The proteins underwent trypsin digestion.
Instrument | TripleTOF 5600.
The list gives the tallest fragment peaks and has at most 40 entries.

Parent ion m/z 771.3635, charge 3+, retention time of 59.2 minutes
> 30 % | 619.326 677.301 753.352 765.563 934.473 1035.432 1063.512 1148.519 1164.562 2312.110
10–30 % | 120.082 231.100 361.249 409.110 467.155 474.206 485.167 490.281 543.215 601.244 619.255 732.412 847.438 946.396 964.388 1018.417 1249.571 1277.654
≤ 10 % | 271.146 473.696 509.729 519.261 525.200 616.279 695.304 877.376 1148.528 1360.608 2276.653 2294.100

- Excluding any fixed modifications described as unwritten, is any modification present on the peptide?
  No modifications to list.

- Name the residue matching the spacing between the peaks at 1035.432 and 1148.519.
  The separation is 113.087, consistent with leucine or isoleucine (L/I) at residue mass 113.084.

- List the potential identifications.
  KGDFADENSAITESDIEETLK, high, 99%

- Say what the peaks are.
  120.08 -> immonium F; 361.25 -> y3; 473.70 -> b9-H2O++; 490.28 -> y4; 519.26 -> b5; 616.28 -> b6-H2O; 619.33 -> y5; 732.41 -> y6; 847.44 -> y7; 877.38 -> b8; 934.47 -> y8; 946.40 -> b9-H2O; 964.39 -> b9; 1018.42 -> b10-NH3; 1035.43 -> b10; 1063.51 -> y9; 1148.52 -> b11; 1164.56 -> y10; 1249.57 -> b12; 1277.65 -> y11; 1360.61 -> b13-H2O